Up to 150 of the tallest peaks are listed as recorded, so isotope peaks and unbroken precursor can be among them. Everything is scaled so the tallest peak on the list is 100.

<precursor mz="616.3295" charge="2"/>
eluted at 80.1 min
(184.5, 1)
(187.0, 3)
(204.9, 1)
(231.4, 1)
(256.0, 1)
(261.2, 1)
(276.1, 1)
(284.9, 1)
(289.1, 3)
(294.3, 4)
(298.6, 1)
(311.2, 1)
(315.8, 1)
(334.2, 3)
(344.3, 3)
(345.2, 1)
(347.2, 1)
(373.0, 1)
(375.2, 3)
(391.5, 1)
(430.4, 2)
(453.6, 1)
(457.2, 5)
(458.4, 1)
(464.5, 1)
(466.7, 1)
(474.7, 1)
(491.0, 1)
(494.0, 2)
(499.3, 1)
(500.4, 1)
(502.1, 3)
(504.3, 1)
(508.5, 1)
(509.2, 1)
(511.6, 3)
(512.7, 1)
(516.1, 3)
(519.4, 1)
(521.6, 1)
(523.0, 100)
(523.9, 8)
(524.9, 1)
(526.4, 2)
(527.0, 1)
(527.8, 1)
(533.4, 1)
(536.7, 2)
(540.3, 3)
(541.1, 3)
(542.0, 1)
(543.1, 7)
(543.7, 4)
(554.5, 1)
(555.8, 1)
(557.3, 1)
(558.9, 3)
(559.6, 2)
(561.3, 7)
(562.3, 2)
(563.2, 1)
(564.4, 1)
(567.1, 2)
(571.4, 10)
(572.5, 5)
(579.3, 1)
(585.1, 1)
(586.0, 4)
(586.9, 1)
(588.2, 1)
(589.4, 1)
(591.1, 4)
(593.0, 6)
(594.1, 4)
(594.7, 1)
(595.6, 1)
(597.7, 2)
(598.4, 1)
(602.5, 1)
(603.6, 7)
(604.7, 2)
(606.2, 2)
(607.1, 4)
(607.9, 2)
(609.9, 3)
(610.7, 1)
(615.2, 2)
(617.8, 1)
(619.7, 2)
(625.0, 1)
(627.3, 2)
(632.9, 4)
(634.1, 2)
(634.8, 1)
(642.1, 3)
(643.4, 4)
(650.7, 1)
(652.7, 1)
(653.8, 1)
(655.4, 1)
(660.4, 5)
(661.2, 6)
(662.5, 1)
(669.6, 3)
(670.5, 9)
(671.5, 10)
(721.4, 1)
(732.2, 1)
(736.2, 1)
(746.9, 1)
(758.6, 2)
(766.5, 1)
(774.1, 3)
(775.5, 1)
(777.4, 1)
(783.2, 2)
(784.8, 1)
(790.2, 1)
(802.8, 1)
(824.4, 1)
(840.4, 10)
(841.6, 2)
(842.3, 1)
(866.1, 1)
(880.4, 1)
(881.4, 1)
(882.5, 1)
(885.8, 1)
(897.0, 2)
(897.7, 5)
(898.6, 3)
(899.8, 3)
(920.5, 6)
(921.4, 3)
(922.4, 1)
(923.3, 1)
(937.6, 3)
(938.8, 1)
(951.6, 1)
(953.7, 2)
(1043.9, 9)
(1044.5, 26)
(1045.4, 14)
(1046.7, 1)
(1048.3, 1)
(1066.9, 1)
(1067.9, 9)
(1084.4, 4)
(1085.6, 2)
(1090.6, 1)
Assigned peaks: 294.3 -> y2 +FK, 457.2 -> y3 +Y, 571.4 -> y4 +N, 670.5 -> y5 +V, 840.4 -> y7 +GL, 1044.5 -> y9 +FG, 523.0 -> y9++, 187.0 -> b2 +SV, 334.2 -> b3 +F, 561.3 -> b6 +GGL, 660.4 -> b7 +V, 937.6 -> b9 +NY, 430.4 -> b5-H2O, 920.5 -> b9-NH3, 562.3 -> b6 isotope, 841.6 -> y7 isotope, 921.4 -> b9-NH3 isotope, 1045.4 -> y9 isotope
Putative peptide: SVFGGLVNYFK at M+1
Assignment confidence: 85%
Not ruled out: none close
Modified residues: none | Elemental formula: C60H87N13O15 | Theoretical neutral mass: 1229.6445 Da | Matched intensity: 47% | Order not shown by the fragments: S1-V2, G5-L6, F10-K11

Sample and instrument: The origin of the sample is Homo sapiens. Conditions of this sample: strain: RERF-LC-KJ; material: cells; health: lung adenocarcinoma. For digestion, trypsin was used. How were the spectra acquired? On LTQ Orbitrap, using CID. Low-resolution MS/MS; allow 0.5 m/z on fragment masses.